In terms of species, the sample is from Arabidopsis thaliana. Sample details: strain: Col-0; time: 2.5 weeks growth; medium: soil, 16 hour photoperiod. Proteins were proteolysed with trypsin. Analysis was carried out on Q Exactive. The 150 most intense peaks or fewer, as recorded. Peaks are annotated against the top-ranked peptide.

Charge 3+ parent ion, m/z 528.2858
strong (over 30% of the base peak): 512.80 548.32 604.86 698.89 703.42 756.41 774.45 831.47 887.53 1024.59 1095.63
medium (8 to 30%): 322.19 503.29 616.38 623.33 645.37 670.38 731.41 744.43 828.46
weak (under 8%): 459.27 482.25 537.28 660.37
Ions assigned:
616.38 → y5
703.42 → y6 +S
774.45 → y7 +A
887.53 → y8 +L
1024.59 → y9 +H
512.80 → y9^2
1095.63 → y10 +A
548.32 → y10^2
604.86 → y11^2 +I
670.38 → y12^2 +M
698.89 → y13^2 +G
756.41 → y14^2 +D
322.19 → internal IAH
Leading candidate: ADGMIAHLASLAEKR, 99%
Formula: C67H115N21O21S; Error: +3.7 ppm; Intensity explained: 77%; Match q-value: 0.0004; Protein: Magnesium protoporphyrin IX methyltransferase, chloroplastic (CHLM, Q9SW18); Location: 227-241; Species: Arabidopsis thaliana